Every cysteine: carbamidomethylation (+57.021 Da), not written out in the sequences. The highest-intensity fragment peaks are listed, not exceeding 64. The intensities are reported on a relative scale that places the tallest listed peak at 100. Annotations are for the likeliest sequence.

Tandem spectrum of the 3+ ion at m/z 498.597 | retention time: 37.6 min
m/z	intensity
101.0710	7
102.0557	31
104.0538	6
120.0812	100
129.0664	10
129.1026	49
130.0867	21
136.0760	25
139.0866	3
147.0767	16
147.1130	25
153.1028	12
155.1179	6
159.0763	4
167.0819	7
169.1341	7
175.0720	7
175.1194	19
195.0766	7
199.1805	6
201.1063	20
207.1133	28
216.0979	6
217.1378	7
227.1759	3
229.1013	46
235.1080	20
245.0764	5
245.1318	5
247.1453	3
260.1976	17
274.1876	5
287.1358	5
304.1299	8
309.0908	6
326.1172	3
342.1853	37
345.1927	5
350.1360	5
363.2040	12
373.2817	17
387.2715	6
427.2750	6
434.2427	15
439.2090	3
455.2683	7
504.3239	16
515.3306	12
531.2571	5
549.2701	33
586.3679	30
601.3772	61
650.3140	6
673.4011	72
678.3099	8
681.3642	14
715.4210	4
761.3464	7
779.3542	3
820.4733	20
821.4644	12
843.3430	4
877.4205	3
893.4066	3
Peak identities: 147.1130 = y1, 260.1976 = y2, 373.2817 = y3, 504.3239 = y4, 601.3772 = y5, 715.4210 = y6, 363.2040 = b3, 434.2427 = b4, 549.2701 = b5, 678.3099 = b6, 779.3542 = b7, 893.4066 = b8, 129.1026 = y1-H2O, 130.0867 = y1-NH3, 345.1927 = b3-H2O, 531.2571 = b5-H2O, 761.3464 = b7-H2O, 650.3140 = a6, 342.1853 = internal PML, 350.1360 = internal YAD, 455.2683 = internal PMLL, 102.0557 = immonium E, 104.0538 = immonium M, 136.0760 = immonium Y
Top candidate: KAYADETNPMLLK, 99%
Elemental formula: C66H108N16O21S
Monoisotopic mass: 1492.7596 Da
Share of listed intensity explained: 43%
Cleavages seen: 10 of 12
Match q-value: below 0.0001
Probably co-isolated: SSFSAQLVR (2+, m/z 497.77): 175.0720 = b2, 175.1194 = y1, 274.1876 = y2, 387.2715 = y3, 515.3306 = y4, 586.3679 = y5, 673.4011 = y6, 820.4733 = y7

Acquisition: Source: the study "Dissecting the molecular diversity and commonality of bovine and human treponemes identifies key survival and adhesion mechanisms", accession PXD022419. Recorded for this sample: material: cell pellet. Digestion: trypsin. Measurements were performed with Q Exactive as the instrument.